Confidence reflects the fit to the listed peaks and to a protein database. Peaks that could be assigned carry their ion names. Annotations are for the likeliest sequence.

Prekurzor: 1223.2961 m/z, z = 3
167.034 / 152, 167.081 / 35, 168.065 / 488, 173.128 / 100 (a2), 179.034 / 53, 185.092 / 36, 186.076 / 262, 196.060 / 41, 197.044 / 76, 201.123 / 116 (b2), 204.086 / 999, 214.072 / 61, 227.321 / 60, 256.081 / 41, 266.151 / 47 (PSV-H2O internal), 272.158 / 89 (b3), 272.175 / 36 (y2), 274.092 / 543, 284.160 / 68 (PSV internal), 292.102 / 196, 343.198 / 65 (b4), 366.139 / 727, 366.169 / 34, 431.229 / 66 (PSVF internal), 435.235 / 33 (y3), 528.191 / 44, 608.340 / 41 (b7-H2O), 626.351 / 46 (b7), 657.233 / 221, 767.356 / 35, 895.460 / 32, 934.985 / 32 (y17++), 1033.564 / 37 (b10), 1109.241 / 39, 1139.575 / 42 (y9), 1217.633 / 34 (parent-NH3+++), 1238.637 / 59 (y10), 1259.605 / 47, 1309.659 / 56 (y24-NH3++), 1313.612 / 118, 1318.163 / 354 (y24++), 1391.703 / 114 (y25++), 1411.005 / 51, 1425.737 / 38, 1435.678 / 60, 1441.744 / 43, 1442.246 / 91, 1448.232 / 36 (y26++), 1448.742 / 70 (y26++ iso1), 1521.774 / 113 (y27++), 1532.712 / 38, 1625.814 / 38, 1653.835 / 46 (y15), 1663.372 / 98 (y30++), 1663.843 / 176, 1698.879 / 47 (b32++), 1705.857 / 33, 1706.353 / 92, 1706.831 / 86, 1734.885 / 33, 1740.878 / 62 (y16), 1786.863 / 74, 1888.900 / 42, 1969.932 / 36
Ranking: {"TVAAPSVFIFPPSDEQLKSGTASVVCLLNNFYPR": "90%"}
Monoisotopic mass: 3666.8756 Da
Intensity explained: 27%
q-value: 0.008
Order not fixed by the main ion series: T1-V2, P5-V7, P11-L17, G20-V24, C26-F31, P33-R34

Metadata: Sample conditions: material: plasma. Enzyme used for proteolysis: trypsin. Fragmentation | HCD.